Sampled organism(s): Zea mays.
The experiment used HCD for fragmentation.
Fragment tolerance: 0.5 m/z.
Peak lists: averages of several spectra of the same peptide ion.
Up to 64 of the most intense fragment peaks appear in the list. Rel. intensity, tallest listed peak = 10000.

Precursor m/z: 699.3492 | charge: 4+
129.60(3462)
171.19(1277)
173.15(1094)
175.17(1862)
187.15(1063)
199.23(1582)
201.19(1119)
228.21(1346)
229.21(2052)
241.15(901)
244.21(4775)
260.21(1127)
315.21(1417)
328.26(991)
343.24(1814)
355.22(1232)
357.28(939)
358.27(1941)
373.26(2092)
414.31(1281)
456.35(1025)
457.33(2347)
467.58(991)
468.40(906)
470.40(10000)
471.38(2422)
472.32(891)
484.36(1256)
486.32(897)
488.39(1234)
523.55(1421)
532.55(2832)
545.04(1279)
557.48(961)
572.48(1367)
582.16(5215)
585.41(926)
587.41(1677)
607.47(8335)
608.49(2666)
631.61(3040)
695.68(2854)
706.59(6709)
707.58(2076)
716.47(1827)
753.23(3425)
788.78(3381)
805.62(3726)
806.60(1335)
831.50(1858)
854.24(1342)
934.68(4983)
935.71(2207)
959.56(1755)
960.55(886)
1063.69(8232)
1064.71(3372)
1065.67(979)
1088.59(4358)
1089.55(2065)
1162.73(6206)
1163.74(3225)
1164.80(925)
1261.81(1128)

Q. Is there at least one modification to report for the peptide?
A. Nope.

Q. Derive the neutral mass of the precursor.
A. Applying (m/z − 1.00728) × 4 yields 2793.368 Da.

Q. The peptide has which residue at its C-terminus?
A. The residue is arginine (R).

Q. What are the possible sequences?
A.
1) MKLDVEDQEMADGAVVEEVVHPVVR - 99%

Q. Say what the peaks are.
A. 175.17 -> y1, 470.40 -> y4, 607.47 -> y5, 706.59 -> y6, 805.62 -> y7, 934.68 -> y8, 1063.69 -> y9, 532.55 -> y9++, 1162.73 -> y10, 582.16 -> y10++, 1261.81 -> y11, 631.61 -> y11++, 695.68 -> y13++, 753.23 -> y14++, 788.78 -> y15++, 854.24 -> y16++, 260.21 -> b2, 488.39 -> b4, 587.41 -> b5, 716.47 -> b6, 831.50 -> b7, 959.56 -> b8, 1088.59 -> b9, 545.04 -> b9++, 187.15 -> b3++ or y3++, 373.26 -> y3 or b3, 471.38 -> y4 13C, 608.49 -> y5 13C, 707.58 -> y6 13C, 806.60 -> y7 13C, 935.71 -> y8 13C, 960.55 -> b8 13C, 1064.71 -> y9 13C, 1089.55 -> b9 13C, 1163.74 -> y10 13C

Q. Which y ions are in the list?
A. y1, y4, y5, y6, y7, y8, y9, y10, y11, y13, y14, y15 and y16.

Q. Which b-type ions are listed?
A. b2, b4, b5, b6, b7, b8 and b9.